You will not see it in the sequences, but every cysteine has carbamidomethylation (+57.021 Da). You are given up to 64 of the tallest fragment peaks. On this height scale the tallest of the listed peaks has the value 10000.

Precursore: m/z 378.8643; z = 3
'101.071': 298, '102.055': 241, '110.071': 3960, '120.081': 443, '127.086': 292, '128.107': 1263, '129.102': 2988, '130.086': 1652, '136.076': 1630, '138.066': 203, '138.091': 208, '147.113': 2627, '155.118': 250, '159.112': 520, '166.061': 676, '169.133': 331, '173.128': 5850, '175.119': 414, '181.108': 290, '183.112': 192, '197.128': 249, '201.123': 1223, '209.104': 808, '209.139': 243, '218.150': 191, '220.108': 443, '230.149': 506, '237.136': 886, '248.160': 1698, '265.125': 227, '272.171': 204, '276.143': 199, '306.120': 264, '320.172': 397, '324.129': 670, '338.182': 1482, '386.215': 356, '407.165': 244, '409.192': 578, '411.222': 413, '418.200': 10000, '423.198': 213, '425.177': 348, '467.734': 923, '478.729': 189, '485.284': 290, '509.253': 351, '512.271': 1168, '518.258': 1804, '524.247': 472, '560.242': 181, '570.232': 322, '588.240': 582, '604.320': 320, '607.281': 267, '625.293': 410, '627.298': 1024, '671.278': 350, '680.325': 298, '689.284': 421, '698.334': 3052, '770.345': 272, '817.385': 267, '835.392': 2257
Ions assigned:
110.071: imm. H
129.102: y1-H2O
130.086: y1-NH3
136.076: imm. Y
147.113: y1
173.128: a2
181.108: internal HA-CO
183.112: b2-H2O
201.123: b2
209.104: internal HA
209.139: internal VH-CO
230.149: y2-H2O
237.136: internal VH
248.160: y2
320.172: internal TVH-H2O
324.129: internal HAD
338.182: internal TVH
409.192: y7-H2O²⁺
411.222: y3
418.200: y7²⁺
423.198: internal VHAD
425.177: internal HADT
467.734: y8²⁺
509.253: y9-H2O²⁺
512.271: y4
518.258: y9²⁺
627.298: y5
680.325: y6-H2O
698.334: y6
817.385: y7-H2O
835.392: y7
Candidates: {"VTVHADTYTK": "secure, 99%"}
Modified residues: none
Formula: C50H79N13O17
Calculated monoisotopic mass: 1133.5717 Da
Precursor error: -0.5 ppm
Share of listed intensity explained: 81%
Precursor neutral mass: 1133.571 Da

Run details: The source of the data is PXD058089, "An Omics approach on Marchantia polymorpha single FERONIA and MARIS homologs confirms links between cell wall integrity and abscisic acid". The biological source of the sample is Marchantia polymorpha. Sample conditions: run type: fraction series; material: thallus with rhizoids; pooled conditions: Tak-1, Tak-2, Mpfer-1, Mpmri-1; extract: strong cation exchange fractionation; fraction: SCX fraction 7. For digestion, trypsin was used. Instrument: Q Exactive Plus, HCD.